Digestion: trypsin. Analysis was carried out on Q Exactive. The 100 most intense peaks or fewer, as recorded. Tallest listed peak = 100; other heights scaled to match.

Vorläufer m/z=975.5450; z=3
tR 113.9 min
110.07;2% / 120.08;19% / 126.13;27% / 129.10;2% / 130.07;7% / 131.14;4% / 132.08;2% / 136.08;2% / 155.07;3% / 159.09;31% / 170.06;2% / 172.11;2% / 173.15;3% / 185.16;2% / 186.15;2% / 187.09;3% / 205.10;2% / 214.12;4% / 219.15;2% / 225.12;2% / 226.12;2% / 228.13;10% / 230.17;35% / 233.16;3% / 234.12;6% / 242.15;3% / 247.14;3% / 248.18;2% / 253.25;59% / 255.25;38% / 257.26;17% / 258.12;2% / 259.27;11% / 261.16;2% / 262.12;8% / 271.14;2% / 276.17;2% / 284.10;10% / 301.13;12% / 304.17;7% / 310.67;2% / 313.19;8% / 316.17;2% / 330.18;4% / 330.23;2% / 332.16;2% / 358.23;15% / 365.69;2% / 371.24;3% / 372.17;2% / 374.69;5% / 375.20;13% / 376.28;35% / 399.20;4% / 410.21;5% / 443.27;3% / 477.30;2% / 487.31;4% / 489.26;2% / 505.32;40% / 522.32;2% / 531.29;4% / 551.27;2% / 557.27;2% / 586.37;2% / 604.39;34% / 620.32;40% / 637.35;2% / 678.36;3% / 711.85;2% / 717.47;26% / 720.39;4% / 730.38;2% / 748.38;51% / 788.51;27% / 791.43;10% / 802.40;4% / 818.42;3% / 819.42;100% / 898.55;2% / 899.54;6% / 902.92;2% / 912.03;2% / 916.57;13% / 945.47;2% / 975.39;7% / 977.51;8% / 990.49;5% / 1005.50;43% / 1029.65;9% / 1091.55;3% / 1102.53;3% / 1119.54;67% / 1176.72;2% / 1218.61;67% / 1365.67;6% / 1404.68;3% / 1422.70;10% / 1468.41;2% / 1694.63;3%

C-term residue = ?
That is lysine (K).

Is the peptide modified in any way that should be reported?
Yes, namely a TMT 6/10/11-plex tag on the N-terminus and a TMT 6/10/11-plex tag on K21.

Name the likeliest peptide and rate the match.
(+229.16)-QFDQAWNVFGVLNFLQALVEK(+229.16) (very high, 99%)

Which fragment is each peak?
| m/z | ion |
|---|---|
| 376.28 | y1 |
| 505.32 | y2 |
| 604.39 | y3 |
| 717.47 | y4 |
| 788.51 | y5 |
| 916.57 | y6 |
| 1029.65 | y7 |
| 1176.72 | y8 |
| 358.23 | b1 |
| 620.32 | b3 |
| 748.38 | b4 |
| 819.42 | b5 |
| 1005.50 | b6 |
| 1119.54 | b7 |
| 1218.61 | b8 |
| 1365.67 | b9 |
| 1422.70 | b10 |
| 487.31 | y2-H2O |
| 586.37 | y3-H2O |
| 898.55 | y6-H2O |
| 899.54 | y6-NH3 |
| 730.38 | b4-H2O |
| 802.40 | b5-NH3 |
| 1404.68 | b10-H2O |
| 330.23 | a1 |
| 477.30 | a2 |
| 720.39 | a4 |
| 791.43 | a5 |
| 977.51 | a6 |
| 1091.55 | a7 |
| 205.10 | FG internal |
| 214.12 | NV internal |
| 219.15 | VF-CO internal |
| 228.13 | LN internal |
| 233.16 | FL-CO internal |
| 234.12 | NF-CO internal |
| 242.15 | LQ internal |
| 247.14 | VF internal |
| 258.12 | AW internal |
| 261.16 | FL internal |
| 262.12 | NF internal |
| 301.13 | WN internal |
| 304.17 | VFG internal |
| 313.19 | LQA internal |
| 372.17 | AWN internal |
| 375.20 | LNF internal |
| 120.08 | imm F |
| 159.09 | imm W |
| 230.17 | intact tag |
| 126.13 | reporter ion |
| 131.14 | reporter ion |

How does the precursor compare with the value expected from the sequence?
The calculated m/z comes out at 975.5407, for an error of +4.4 ppm.

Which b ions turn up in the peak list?
b1, b3, b4, b5, b6, b7, b8, b9 and b10.